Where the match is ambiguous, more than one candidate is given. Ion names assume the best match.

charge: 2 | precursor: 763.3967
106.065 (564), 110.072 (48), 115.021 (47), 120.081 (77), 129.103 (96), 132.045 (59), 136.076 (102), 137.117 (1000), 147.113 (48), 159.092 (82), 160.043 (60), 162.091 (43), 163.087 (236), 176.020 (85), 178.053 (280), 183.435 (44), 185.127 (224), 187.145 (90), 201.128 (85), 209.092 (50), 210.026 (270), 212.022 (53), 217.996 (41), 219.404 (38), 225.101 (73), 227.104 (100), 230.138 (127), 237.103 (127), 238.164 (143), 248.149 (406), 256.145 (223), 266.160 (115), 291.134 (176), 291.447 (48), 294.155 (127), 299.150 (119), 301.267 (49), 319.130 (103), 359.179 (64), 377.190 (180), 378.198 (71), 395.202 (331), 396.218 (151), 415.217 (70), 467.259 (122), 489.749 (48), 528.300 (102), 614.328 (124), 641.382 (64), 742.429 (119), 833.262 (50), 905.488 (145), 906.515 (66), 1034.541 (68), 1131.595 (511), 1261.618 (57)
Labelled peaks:
185.127	y1 +R[Label:13C(6)15N(4)]
415.217	y3 +TE
528.300	y4 +L
641.382	y5 +L
742.429	y6 +T
905.488	y7 +Y
1034.541	y8 +E
1131.595	y9 +P
266.160	b2 +EK[Label:13C(6)15N(2)]
395.202	b3 +E
248.149	b2-H2O
377.190	b3-H2O
238.164	a2
136.076	imm(Y)
Possible peptides:
* EK[Label:13C(6)15N(2)]EPEYTLLTER[Label:13C(6)15N(4)] | 99%
Elemental formula: C54[13C]12H106N10[15N]6O24 | Source protein: Double-stranded RNA-binding protein Staufen homolog 1 (STAU1, O95793) | Residues: 300-311 | Neutral mass: 1524.779 Da | Order not shown by the fragments: E1-K2, T10-E11

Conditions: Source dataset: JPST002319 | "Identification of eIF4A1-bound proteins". Species sampled: Homo sapiens. The study identifies proteins bound to the translation initiation factor eIF4A1 in HEK293 cells. Lysates from unlabelled naive cells and heavy-labelled cells expressing SBP-tagged eIF4A1 were subjected to streptavidin pulldown and pooled for a single SILAC LC-MS/MS analysis. SILAC labelling (light naive, heavy SBP-eIF4A1); streptavidin pulldown from lysates; pulldowns pooled; LC-MS/MS on Q Exactive. Conditions of this sample: strain: HEK293; material: cells; extract: streptavidin pulldown; silac mix: light naive cells vs heavy SBP-tagged eIF4A1-expressing cells. The proteins underwent trypsin digestion. Data acquired on Q Exactive.